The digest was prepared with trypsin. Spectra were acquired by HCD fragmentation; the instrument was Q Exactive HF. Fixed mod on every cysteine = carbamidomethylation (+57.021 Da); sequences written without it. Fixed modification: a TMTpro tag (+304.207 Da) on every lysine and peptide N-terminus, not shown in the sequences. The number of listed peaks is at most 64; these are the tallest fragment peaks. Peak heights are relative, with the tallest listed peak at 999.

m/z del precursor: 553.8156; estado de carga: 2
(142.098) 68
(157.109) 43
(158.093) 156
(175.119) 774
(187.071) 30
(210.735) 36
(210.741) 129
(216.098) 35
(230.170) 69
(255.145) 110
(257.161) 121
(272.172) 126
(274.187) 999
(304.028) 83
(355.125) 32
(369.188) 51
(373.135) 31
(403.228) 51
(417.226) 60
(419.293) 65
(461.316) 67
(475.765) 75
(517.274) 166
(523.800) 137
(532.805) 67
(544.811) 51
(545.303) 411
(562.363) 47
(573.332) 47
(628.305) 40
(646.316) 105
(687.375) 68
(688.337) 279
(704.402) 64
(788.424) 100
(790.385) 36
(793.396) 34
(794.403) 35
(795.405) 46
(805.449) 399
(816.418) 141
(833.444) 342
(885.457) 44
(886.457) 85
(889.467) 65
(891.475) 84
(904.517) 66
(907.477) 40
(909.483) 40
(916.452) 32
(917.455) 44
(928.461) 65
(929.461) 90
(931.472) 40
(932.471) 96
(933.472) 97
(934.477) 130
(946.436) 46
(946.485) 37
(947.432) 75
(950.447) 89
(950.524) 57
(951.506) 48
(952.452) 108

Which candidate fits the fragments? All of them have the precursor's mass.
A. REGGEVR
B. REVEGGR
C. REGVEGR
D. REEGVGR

REGGEVR, option A.

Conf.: almost certain
Peak annotations: {"y1-H2O": 157.109, "y1-NH3": 158.093, "y1": 175.119, "EG internal": 187.071, "y2-NH3": 257.161, "y2": 274.187, "EGGE internal": 373.135, "y3": 403.228, "b5++": 417.226, "b1": 461.316, "y5": 517.274, "p-H2O++": 544.811, "p-NH3++": 545.303, "a2": 562.363, "b2-NH3": 573.332, "y6-H2O": 628.305, "y6": 646.316, "b4-NH3": 687.375, "b4": 704.402, "a5": 805.449, "b5-NH3": 816.418, "b5": 833.444}